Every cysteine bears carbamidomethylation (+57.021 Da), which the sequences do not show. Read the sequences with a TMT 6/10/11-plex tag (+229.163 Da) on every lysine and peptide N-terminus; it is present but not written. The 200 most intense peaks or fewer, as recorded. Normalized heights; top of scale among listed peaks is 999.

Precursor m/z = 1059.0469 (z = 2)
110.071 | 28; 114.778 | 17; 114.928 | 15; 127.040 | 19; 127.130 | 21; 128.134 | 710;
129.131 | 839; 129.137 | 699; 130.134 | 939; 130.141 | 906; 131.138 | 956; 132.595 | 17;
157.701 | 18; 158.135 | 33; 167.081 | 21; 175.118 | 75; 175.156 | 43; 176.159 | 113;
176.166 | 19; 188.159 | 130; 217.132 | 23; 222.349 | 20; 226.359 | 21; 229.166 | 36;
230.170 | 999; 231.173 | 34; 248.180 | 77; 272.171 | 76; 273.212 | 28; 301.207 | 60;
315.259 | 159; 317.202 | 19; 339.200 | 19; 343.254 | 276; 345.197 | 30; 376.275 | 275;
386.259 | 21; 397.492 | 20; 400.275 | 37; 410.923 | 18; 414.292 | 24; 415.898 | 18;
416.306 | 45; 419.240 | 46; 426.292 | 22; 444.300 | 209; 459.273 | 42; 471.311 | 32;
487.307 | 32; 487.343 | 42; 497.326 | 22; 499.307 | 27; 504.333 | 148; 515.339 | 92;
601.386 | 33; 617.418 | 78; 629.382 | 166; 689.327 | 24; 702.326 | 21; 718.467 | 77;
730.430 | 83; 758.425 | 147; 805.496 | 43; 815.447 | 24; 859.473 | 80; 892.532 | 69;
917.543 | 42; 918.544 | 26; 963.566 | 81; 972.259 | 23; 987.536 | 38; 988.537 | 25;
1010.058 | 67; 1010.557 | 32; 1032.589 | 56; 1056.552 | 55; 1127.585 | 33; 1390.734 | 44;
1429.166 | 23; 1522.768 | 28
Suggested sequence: LTANETQS[Phospho]ASSTLQK
Estimated confidence: 0.99
Calculated monoisotopic mass: 2116.0819 Da; Intensity explained: 86%; Bond coverage: 14 of 14; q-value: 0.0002; From protein: Isoform 6 of Mitogen-activated protein kinase kinase kinase kinase 4 (MAP4K4, O95819-6); Stretches of unproven order: none
Peaks accounted for: [(127.130, "reporter ion"), (128.134, "reporter ion"), (129.131, "reporter ion"), (129.137, "reporter ion"), (130.134, "reporter ion"), (130.141, "reporter ion"), (131.138, "reporter ion"), (230.170, "cleaved tag"), (231.173, "cleaved tag M+1"), (315.259, "a1"), (343.254, "b1"), (376.275, "y1"), (416.306, "a2"), (426.292, "b2-H2O"), (444.300, "b2"), (487.307, "y2-NH3"), (487.343, "a3"), (497.326, "b3-H2O"), (504.333, "y2"), (515.339, "b3"), (601.386, "a4"), (617.418, "y3"), (629.382, "b4"), (718.467, "y4"), (730.430, "a5"), (758.425, "b5"), (805.496, "y5"), (859.473, "b6"), (892.532, "y6"), (963.566, "y7"), (987.536, "b7"), (988.537, "b7 M+1"), (1010.058, "parent-H3PO4^2"), (1010.557, "parent-H3PO4^2 M+1"), (1032.589, "y8-H3PO4"), (1056.552, "b8-H3PO4"), (1127.585, "b9-H3PO4"), (1390.734, "y11-H3PO4")]

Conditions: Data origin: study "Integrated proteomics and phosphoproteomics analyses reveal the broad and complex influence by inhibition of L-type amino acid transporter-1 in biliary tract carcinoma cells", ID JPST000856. Taxonomy: Homo sapiens. Sample conditions: strain: KKU-100; material: biliary tract cancer cells; extract: IMAC phosphopeptide enrichment. The protease used was trypsin. Recorded on Q Exactive.